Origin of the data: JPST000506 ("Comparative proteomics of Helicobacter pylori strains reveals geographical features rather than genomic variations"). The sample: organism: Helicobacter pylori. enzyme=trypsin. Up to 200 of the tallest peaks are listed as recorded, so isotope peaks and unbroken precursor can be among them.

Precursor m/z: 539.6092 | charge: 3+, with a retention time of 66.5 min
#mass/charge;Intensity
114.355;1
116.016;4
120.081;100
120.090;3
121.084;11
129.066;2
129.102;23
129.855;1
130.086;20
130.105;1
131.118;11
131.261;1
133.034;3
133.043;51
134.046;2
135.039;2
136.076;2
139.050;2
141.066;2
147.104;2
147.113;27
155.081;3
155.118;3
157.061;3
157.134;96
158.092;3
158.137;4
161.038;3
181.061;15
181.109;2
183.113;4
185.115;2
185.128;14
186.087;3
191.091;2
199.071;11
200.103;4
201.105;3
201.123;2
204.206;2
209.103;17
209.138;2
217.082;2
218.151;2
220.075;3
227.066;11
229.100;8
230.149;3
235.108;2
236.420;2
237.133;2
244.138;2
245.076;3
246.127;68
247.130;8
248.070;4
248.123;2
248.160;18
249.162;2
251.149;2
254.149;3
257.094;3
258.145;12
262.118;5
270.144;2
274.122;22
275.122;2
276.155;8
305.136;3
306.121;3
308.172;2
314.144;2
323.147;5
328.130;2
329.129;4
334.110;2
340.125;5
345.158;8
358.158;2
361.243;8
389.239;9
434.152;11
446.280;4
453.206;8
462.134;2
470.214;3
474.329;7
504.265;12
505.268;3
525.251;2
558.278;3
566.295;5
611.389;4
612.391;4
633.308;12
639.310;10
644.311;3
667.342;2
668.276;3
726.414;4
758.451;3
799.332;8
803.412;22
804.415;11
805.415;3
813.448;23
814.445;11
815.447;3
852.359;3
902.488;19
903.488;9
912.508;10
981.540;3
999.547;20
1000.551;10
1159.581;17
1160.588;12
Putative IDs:
1) ALC[Carbamidomethyl]LC[Carbamidomethyl]SVSDHLITK (confidence 99%)
Calculated monoisotopic mass: 1615.8062 Da
Source protein: Purine nucleoside phosphorylase DeoD-type (deoD, P56463)
Taxon: Helicobacter pylori
Stretches of unproven order: A1-L2
Assignments:
129.102: y(1)-H2O+
130.086: y(1)-NH3+
130.105: y(1)-H2O+ 13C
133.043: C(cam) immonium
134.046: C(cam) immonium 13C
147.113: y(1)+
157.134: a(2)+
158.137: a(2)+ 13C
185.128: b(2)+
230.149: y(2)-H2O+
248.160: y(2)+
249.162: y(2)+ 13C
340.125: int(SDH)
345.158: b(3)+
361.243: y(3)+
434.152: int(C[Carbamidomethyl]LC[Carbamidomethyl])
453.206: int(SDHL)
474.329: y(4)+
611.389: y(5)+
726.414: y(6)+
813.448: y(7)+
814.445: y(7)+ 13C
815.447: y(7)+ 13C2
912.508: y(8)+
981.540: y(9)-H2O+
999.547: y(9)+
1000.551: y(9)+ 13C
1159.581: y(10)+
1160.588: y(10)+ 13C
Probably co-isolated: EDFNAHVGLEDLEK (3+), giving b(2)+ 245.076, y(2)+ 276.155, y(3)+ 389.239, y(4)+ 504.265, y(5)+ 633.308, y(7)+ 803.412, y(8)+ 902.488